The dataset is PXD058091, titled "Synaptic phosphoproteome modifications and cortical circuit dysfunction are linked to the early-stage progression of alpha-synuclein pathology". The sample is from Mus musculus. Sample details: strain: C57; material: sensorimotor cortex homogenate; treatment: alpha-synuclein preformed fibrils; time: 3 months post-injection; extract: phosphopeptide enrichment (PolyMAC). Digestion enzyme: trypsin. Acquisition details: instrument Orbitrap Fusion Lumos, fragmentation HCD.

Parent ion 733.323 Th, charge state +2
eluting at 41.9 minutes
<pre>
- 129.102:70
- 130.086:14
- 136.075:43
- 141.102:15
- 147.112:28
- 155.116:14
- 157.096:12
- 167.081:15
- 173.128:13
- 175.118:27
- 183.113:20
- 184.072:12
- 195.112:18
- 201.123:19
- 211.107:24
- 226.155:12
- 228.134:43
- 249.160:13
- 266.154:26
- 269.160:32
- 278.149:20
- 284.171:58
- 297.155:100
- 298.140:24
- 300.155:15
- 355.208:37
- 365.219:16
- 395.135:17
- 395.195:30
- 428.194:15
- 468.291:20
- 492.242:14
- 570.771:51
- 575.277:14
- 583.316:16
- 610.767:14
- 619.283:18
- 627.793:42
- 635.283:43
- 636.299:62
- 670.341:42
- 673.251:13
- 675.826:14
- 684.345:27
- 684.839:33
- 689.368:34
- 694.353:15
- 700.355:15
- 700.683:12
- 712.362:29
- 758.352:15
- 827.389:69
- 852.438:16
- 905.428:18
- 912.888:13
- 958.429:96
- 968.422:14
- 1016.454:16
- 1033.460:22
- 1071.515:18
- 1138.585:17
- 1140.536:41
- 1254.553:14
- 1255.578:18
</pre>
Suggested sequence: INS[+79.9663]LMDEDIAHK
Assignment confidence: near certain, 99%
PTMs: phosphorylation on S3
Molecular formula: C58H97N16O24PS
Monoisotopic mass: 1464.6320 Da
From protein: Glutamate receptor ionotropic, delta-1 (Grid1, Q61627)
Measured neutral mass: 1464.631 Da
Interpreted peaks:
<pre>
- 129.102:70 = y1-H2O
- 130.086:14 = y1-NH3
- 136.075:43 = ?
- 141.102:15 = ?
- 147.112:28 = y1
- 155.116:14 = ?
- 157.096:12 = ?
- 167.081:15 = ?
- 173.128:13 = ?
- 175.118:27 = ?
- 183.113:20 = ?
- 184.072:12 = ?
- 195.112:18 = ?
- 201.123:19 = ?
- 211.107:24 = b2-NH3
- 226.155:12 = ?
- 228.134:43 = b2
- 249.160:13 = ?
- 266.154:26 = ?
- 269.160:32 = ?
- 278.149:20 = ?
- 284.171:58 = y2
- 297.155:100 = b3-H3PO4
- 298.140:24 = ?
- 300.155:15 = internal-DIA
- 355.208:37 = y3
- 365.219:16 = ?
- 395.135:17 = b3
- 395.195:30 = ?
- 428.194:15 = ?
- 468.291:20 = y4
- 492.242:14 = ?
- 570.771:51 = y10-H3PO4^2+
- 575.277:14 = ?
- 583.316:16 = y5
- 610.767:14 = ?
- 619.283:18 = ?
- 627.793:42 = y11-H3PO4^2+
- 635.283:43 = ?
- 636.299:62 = ?
- 670.341:42 = ?
- 673.251:13 = ?
- 675.826:14 = ?
- 684.345:27 = ?
- 684.839:33 = ?
- 689.368:34 = ?
- 694.353:15 = y6-H2O
- 700.355:15 = ?
- 700.683:12 = ?
- 712.362:29 = y6
- 758.352:15 = ?
- 827.389:69 = y7
- 852.438:16 = ?
- 905.428:18 = ?
- 912.888:13 = ?
- 958.429:96 = y8
- 968.422:14 = ?
- 1016.454:16 = ?
- 1033.460:22 = ?
- 1071.515:18 = y9
- 1138.585:17 = ?
- 1140.536:41 = y10-H3PO4
- 1254.553:14 = ?
- 1255.578:18 = ?
</pre>